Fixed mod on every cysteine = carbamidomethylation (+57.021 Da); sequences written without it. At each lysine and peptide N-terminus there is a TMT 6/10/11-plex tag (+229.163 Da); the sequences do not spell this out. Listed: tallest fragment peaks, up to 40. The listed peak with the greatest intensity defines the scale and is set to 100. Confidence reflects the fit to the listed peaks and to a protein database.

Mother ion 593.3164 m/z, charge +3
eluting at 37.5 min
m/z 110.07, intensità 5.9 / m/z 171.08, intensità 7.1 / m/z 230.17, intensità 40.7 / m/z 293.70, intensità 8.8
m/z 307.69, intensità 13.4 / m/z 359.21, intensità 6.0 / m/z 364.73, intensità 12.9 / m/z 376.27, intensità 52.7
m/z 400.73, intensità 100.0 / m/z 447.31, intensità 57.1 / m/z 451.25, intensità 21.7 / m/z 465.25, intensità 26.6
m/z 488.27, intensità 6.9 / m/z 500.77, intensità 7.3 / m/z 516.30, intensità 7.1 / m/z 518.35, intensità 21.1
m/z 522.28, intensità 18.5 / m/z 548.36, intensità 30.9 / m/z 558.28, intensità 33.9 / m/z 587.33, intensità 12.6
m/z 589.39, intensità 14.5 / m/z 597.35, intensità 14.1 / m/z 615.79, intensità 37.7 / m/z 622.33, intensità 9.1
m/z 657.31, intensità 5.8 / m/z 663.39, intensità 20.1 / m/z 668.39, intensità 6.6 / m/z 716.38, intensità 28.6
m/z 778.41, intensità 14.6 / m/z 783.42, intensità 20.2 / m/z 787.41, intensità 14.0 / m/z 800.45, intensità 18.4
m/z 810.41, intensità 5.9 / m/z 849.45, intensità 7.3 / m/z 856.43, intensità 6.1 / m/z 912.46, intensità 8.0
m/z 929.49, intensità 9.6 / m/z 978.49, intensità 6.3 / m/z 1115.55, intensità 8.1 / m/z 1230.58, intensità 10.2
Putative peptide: RVEADEADDTAK
Assignment confidence: 0.99
Modifications: only the fixed ones | Precursor mass error: +0.8 ppm | Bonds covered: 8 of 11 | Protein match: Heat shock protein 83 (Gp93, Q9VAY2) | Location: 697-708 | Neutral mass: 1776.927 Da
What each peak is:
m/z 110.07, intensità 5.9 <?> / m/z 171.08, intensità 7.1 <?> / m/z 230.17, intensità 40.7 <tag ion> / m/z 293.70, intensità 8.8 <?>
m/z 307.69, intensità 13.4 <b3++> / m/z 359.21, intensità 6.0 <?> / m/z 364.73, intensità 12.9 <?> / m/z 376.27, intensità 52.7 <y1+>
m/z 400.73, intensità 100.0 <b5++> / m/z 447.31, intensità 57.1 <y2+> / m/z 451.25, intensità 21.7 <?> / m/z 465.25, intensità 26.6 <b6++>
m/z 488.27, intensità 6.9 <?> / m/z 500.77, intensità 7.3 <b7++> / m/z 516.30, intensità 7.1 <?> / m/z 518.35, intensità 21.1 <?>
m/z 522.28, intensità 18.5 <?> / m/z 548.36, intensità 30.9 <y3+> / m/z 558.28, intensità 33.9 <b8++> / m/z 587.33, intensità 12.6 <?>
m/z 589.39, intensità 14.5 <?> / m/z 597.35, intensità 14.1 <b3-NH3+> / m/z 615.79, intensità 37.7 <b9++> / m/z 622.33, intensità 9.1 <?>
m/z 657.31, intensità 5.8 <b10-H2O++> / m/z 663.39, intensità 20.1 <y4+> / m/z 668.39, intensità 6.6 <b4-NH3+> / m/z 716.38, intensità 28.6 <?>
m/z 778.41, intensità 14.6 <y5+> / m/z 783.42, intensità 20.2 <b5-NH3+> / m/z 787.41, intensità 14.0 <?> / m/z 800.45, intensità 18.4 <b5+>
m/z 810.41, intensità 5.9 <?> / m/z 849.45, intensità 7.3 <y6+> / m/z 856.43, intensità 6.1 <?> / m/z 912.46, intensità 8.0 <b6-NH3+>
m/z 929.49, intensità 9.6 <b6+> / m/z 978.49, intensità 6.3 <y7+> / m/z 1115.55, intensità 8.1 <b8+> / m/z 1230.58, intensità 10.2 <b9+>

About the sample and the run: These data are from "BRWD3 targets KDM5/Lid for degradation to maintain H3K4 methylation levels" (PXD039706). Sample origin: Drosophila melanogaster. Proteins were digested with trypsin. The instrument in this experiment was Orbitrap Fusion; ions were fragmented by HCD.